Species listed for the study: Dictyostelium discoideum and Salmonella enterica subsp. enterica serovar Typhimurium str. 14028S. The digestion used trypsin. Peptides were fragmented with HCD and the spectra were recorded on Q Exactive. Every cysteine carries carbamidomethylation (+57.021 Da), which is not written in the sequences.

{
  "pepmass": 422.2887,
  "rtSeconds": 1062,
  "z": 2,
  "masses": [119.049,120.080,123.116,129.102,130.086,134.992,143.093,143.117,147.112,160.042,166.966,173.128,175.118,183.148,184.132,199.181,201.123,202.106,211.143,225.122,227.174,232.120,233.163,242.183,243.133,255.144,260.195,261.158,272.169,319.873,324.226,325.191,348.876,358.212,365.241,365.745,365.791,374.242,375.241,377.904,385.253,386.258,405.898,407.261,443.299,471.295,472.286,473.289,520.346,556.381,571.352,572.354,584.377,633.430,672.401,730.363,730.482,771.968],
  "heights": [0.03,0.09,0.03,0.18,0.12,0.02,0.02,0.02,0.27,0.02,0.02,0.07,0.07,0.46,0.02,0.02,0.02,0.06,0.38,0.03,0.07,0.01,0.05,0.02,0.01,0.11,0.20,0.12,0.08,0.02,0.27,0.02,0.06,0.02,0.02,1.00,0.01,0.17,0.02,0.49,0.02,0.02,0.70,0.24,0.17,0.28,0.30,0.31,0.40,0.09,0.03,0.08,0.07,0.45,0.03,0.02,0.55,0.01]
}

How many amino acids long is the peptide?
Residue count: 7.

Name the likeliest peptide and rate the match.
- IPLLFLK: 0.99

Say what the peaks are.
120.080: immonium F, 129.102: y1-H2O, 130.086: y1-NH3, 147.112: y1, 183.148: a2, 199.181: int LL-CO, 211.143: b2, 227.174: int LL, 233.163: int LF-CO, 242.183: y2-H2O, 260.195: y2, 261.158: int LF, 324.226: b3, 365.745: y6^2, 374.242: int LLF, 407.261: y3, 471.295: int PLLF, 520.346: y4, 556.381: a5, 584.377: b5, 633.430: y5, 730.482: y6

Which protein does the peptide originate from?
Tetratricopeptide-like helical domain-containing protein (DDB_G0275075, Q869X1, Dictyostelium discoideum), residues 303 to 309.

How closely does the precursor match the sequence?
The calculated m/z comes out at 422.2888, for an error of -0.1 ppm.

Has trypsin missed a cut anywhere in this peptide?
Zero.